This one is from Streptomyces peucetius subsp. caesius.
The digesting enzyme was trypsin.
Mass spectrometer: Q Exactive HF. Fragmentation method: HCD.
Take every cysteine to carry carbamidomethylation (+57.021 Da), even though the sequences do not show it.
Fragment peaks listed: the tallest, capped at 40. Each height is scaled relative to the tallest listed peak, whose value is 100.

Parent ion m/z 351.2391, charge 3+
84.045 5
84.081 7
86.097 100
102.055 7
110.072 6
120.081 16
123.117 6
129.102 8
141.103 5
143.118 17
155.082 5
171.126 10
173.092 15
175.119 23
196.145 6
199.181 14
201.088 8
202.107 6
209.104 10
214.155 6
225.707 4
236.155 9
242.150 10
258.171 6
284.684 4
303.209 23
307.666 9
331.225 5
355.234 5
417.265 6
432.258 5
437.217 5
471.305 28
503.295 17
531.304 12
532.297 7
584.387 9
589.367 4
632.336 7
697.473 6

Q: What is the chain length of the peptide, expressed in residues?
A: 9 residues long.

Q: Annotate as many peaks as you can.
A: 175.12 [y1], 303.21 [y2], 471.31 [y4], 236.16 [y4++], 584.39 [y5], 697.47 [y6], 355.23 [b3], 199.18 [a2], 214.16 [internal IQ-CO], 242.15 [internal IQ], 84.05 [Q-NH3 immonium], 84.08 [K-NH3 immonium], 86.10 [L/I immonium]

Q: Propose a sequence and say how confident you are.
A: IIQLLPAKR [almost certain, 99%]

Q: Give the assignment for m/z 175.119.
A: The peak at m/z 175.119 is y1: the last residue (R), charge 1+.